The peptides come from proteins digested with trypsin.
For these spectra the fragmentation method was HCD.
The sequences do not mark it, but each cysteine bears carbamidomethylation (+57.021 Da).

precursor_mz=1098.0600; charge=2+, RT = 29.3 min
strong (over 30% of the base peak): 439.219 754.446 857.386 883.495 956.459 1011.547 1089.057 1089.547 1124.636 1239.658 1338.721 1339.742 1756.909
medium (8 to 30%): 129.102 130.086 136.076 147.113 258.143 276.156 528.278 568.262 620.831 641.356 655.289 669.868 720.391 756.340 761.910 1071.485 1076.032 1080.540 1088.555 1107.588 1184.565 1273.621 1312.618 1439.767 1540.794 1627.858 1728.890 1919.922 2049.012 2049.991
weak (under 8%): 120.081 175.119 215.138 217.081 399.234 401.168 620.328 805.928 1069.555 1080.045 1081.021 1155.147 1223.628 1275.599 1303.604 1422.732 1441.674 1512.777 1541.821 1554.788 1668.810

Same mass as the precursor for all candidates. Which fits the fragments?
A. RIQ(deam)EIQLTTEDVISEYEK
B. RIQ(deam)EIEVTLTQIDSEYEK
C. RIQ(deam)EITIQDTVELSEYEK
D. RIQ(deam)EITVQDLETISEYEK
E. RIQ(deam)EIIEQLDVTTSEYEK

E
Matches among the b and y ions: 13 for A, 13 for B, 13 for C, 13 for D and 28 for E.

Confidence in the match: secure
Annotated peaks: y1-H2O+ 129.102 | y1-NH3+ 130.086 | Imm-Y 136.076 | y1+ 147.113 | internal SE 217.081 | y2-H2O+ 258.143 | y2+ 276.156 | b3+ 399.234 | y3+ 439.219 | b4+ 528.278 | y4+ 568.262 | b10++ 620.328 | b5+ 641.356 | y5+ 655.289 | b11++ 669.868 | b12++ 720.391 | b6+ 754.446 | y6+ 756.340 | b13-H2O++ 761.910 | b14-NH3++ 805.928 | y7+ 857.386 | b7+ 883.495 | y8+ 956.459 | b8+ 1011.547 | y9+ 1071.485 | prec-H2O++ 1089.057 | prec-NH3++ 1089.547 | b9-NH3+ 1107.588 | b9+ 1124.636 | y10+ 1184.565 | b10+ 1239.658 | y11+ 1312.618 | b11+ 1338.721 | b12-NH3+ 1422.732 | b12+ 1439.767 | y12+ 1441.674 | b14+ 1627.858 | b15+ 1756.909 | b17+ 2049.012